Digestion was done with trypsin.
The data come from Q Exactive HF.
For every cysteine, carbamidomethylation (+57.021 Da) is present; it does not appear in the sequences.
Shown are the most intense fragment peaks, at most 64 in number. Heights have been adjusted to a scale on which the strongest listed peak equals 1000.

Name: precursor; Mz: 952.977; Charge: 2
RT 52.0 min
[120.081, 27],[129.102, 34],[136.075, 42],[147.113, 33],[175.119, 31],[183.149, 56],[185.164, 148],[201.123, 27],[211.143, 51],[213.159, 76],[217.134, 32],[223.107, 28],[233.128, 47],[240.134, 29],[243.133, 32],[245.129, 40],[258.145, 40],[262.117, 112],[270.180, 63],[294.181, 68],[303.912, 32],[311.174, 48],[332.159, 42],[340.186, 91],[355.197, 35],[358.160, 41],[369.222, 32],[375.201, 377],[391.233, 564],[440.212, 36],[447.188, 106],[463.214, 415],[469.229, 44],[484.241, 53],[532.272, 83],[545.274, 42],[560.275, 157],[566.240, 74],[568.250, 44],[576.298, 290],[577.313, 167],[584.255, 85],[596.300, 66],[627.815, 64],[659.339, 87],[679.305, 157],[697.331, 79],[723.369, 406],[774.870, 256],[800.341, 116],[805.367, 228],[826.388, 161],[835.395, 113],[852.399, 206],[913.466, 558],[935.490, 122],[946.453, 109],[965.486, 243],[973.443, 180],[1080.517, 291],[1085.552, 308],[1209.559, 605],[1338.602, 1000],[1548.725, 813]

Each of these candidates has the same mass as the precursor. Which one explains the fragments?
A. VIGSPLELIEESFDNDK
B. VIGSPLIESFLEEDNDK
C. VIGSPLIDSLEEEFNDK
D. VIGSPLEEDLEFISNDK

Best fit: D

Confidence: 99%
Peak annotations: [(120.081, "immonium F"), (129.102, "y1-18"), (147.113, "y1"), (183.149, "int. PL-28"), (185.164, "a2"), (201.123, "int. IS"), (211.143, "int. PL"), (213.159, "b2"), (240.134, "int. IGS-18"), (243.133, "int. LE"), (258.145, "int. IGS"), (270.180, "b3"), (340.186, "int. PLE"), (355.197, "int. IGSP"), (358.160, "int. EDL"), (463.214, "y4"), (469.229, "int. PLEE"), (576.298, "y5"), (584.255, "int. PLEED"), (723.369, "y6"), (774.870, "y13^2+"), (852.399, "y7"), (965.486, "y8"), (1080.517, "y9"), (1209.559, "y10"), (1338.602, "y11"), (1548.725, "y13")]